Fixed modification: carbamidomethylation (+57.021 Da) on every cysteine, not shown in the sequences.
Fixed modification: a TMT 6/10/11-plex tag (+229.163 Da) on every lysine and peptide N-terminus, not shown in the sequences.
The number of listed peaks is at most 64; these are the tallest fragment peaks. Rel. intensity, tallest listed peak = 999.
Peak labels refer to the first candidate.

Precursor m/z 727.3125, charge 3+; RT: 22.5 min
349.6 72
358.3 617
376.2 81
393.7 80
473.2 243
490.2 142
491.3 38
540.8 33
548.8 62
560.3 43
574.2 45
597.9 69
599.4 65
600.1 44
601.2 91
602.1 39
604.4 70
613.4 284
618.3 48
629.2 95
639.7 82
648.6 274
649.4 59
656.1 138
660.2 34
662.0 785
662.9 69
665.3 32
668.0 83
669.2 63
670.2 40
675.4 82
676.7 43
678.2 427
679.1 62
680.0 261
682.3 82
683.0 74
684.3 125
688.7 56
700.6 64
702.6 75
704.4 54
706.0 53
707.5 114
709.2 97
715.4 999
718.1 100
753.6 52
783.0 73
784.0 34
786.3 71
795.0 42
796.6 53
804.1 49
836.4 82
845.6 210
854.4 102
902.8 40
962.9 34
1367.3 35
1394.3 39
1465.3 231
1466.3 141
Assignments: 376.2 y1 +K | 490.2 y2 +N | 618.3 y3 +Q | 715.4 y4 +P | 786.3 y5 +A | 393.7 y5^2 | 597.9 b8^2 | 662.0 b9^2 +E | 1394.3 b10 +A | 1465.3 b11 +A | 845.6 b13^2 +PQ | 902.8 b14^2 +N | 473.2 y2-NH3 | 601.2 y3-NH3 | 548.8 b8-H3PO4^2 | 613.4 b9-H3PO4^2 | 648.6 b10-H3PO4^2 | 688.7 b10-H2O^2 | 1367.3 b11-H3PO4 | 656.1 a4 | 358.3 y1-H2O or y4^2 | 684.3 b4 or b11-H3PO4^2 | 491.3 y2 13C | 602.1 y3-NH3 13C | 1466.3 b11 13C
Assignment: GDS(+79.97)DVS(+79.97)DEEAAPQNK - 99%
Modifications: phosphorylation on S3 and phosphorylation on S6 | Molecular formula: C77[13C]8H138N20[15N]2O40P2 | Mass error: +1.5 ppm | Explained intensity: 62%

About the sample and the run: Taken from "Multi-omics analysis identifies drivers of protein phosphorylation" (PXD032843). The sample was sourced from Mus musculus. Experimental condition: strain: Collaborative Cross strains (mixed in multiplex); material: liver; treatment: fasted 6 hours; extract: Fe-NTA phosphopeptide enrichment; multiplexed samples: male and female mice of 58 Collaborative Cross strains plus pooled reference. The digestion used trypsin. Ions fragmented via CID. Fragment tolerance: 0.5 m/z.